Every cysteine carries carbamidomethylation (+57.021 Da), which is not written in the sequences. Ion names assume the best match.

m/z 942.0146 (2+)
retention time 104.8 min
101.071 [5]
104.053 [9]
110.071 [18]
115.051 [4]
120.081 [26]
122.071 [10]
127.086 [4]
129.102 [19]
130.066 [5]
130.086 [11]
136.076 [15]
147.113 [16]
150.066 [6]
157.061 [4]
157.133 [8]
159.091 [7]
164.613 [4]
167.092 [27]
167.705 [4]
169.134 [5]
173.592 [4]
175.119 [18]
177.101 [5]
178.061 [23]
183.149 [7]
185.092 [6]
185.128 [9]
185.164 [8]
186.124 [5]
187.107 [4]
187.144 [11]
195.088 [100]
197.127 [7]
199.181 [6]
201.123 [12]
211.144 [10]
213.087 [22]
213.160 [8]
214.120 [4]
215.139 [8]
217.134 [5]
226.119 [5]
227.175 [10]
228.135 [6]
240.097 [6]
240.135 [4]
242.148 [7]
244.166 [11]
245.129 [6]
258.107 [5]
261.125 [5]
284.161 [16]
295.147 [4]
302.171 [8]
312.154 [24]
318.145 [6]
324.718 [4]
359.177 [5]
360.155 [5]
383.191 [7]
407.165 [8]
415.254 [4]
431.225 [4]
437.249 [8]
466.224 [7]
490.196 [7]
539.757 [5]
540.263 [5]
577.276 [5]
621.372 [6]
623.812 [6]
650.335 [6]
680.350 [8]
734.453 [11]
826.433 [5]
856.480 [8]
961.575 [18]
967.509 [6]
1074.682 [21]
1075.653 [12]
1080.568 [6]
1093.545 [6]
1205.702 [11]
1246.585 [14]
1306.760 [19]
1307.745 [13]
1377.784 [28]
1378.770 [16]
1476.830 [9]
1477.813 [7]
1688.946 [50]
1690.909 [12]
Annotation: [(175.119, "y1"), (437.249, "y3"), (621.372, "y5"), (734.453, "y6"), (961.575, "y8"), (1074.682, "y9"), (1205.702, "y10"), (1306.760, "y11"), (1377.784, "y12"), (1688.946, "y15"), (195.088, "b2"), (407.165, "b4"), (577.276, "b6"), (1690.909, "b16-H2O"), (167.092, "a2"), (312.154, "int PDV"), (359.177, "int MLN"), (383.191, "int PDVA"), (104.053, "imm M"), (110.071, "imm H"), (136.076, "imm Y")]
Interpretation: GHPDVATMLNILALVYR 99%
Modifications: none | Elemental formula: C85H139N23O23S | Theoretical neutral mass: 1882.0135 Da | Explained intensity: 42% | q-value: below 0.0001 | Protein match: Kinesin light chain 4 (KLC4, Q9NSK0)

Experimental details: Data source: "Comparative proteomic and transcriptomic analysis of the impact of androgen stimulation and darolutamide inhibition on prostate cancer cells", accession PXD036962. The analysed material came from Homo sapiens. Recorded for this sample: strain: VCaP; material: prostate cancer cell line. Proteins were cut into peptides with trypsin. Instrument: Q Exactive Plus, HCD.